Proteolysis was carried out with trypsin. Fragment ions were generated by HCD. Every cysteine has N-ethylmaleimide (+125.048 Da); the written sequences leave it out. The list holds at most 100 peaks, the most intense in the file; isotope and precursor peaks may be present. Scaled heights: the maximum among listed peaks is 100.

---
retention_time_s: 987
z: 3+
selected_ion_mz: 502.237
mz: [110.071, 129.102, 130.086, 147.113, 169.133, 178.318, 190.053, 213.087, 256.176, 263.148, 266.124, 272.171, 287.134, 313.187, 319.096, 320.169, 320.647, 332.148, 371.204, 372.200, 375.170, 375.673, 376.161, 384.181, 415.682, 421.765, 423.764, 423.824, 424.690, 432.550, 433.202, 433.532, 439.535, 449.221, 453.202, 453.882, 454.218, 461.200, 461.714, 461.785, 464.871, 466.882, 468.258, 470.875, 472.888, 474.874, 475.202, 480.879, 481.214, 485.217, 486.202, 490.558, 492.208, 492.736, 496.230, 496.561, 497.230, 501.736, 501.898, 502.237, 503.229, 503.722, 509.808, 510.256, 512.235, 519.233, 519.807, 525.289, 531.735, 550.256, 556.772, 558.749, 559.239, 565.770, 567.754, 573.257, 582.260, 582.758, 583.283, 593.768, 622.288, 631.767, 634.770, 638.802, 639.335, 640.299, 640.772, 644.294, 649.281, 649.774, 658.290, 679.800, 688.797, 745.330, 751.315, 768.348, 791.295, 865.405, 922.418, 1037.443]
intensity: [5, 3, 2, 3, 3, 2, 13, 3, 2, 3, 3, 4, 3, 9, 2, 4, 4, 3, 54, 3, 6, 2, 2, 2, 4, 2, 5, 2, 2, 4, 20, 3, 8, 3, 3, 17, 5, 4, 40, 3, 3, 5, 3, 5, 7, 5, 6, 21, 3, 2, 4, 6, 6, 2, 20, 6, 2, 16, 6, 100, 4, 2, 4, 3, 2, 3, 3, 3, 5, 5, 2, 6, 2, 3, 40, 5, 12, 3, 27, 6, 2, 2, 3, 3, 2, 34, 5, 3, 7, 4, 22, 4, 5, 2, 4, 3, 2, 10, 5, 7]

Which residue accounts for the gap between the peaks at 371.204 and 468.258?
Difference 97.054, in line with proline (P) (residue mass 97.053).

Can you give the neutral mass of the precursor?
1503.689 Da, i.e. (m/z − 1.00728) × 3.

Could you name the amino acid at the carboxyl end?
Lysine, K.

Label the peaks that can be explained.
147.113 y1+ | 375.170 y2+ | 320.647 y4++ | 768.348 y5+ | 433.202 y6++ | 922.418 y7+ | 461.714 y7++ | 1037.443 y8+ | 519.233 y8++ | 567.754 y9++ | 256.176 b2+ | 371.204 b3+ | 468.258 b4+ | 583.283 b5+ | 640.299 b6+ | 565.770 b10++ | 679.800 b11++ | 129.102 y1-H2O+ | 130.086 y1-NH3+ | 485.217 y3-H2O+ | 486.202 y3-NH3+ | 751.315 y5-NH3+ | 376.161 y5-NH3++ | 424.690 y6-NH3++ | 453.202 y7-NH3++ | 559.239 y9-NH3++ | 622.288 b6-H2O+ | 492.736 b9-H2O++ | 556.772 b10-H2O++ | 496.230 prec-H2O+++ | 502.237 prec+++ | 213.087 internal DP | 266.124 internal QH | 110.071 imm(H) | 496.561 prec-H2O+++ isotope

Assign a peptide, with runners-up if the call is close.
{"RVDPN(+0.98)GPQHQCK": "secure, 99%"}